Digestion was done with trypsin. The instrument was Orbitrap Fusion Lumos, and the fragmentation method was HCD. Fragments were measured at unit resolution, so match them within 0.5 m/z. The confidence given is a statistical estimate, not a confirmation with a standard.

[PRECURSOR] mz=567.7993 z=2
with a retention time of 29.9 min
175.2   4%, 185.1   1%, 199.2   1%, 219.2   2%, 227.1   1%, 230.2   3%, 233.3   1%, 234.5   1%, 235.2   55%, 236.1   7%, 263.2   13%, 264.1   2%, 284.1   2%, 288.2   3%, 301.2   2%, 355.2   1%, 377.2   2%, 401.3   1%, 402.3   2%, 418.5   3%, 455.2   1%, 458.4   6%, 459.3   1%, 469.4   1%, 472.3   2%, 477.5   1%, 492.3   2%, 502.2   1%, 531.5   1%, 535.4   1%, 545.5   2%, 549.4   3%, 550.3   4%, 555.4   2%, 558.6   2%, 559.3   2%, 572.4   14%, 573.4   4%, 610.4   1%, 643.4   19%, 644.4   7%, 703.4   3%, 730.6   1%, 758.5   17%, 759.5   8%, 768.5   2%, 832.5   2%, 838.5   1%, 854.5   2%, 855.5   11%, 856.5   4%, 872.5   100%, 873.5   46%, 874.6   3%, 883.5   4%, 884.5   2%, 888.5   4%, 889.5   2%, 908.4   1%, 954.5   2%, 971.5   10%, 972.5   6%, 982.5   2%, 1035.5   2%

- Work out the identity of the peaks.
  175.2: y1
288.2: y2
458.4: y4
572.4: y5
643.4: y6
758.5: y7
872.5: y8
971.5: y9
263.2: b2
377.2: b3
492.3: b4
854.5: y8-18
855.5: y8-17
954.5: y9-17
235.2: a2
459.3: y4 isotope
573.4: y5 isotope
644.4: y6 isotope
759.5: y7 isotope
856.5: y8-17 isotope
873.5: y8 isotope
972.5: y9 isotope

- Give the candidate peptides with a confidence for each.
  YVNDANGLLR [high, 99%]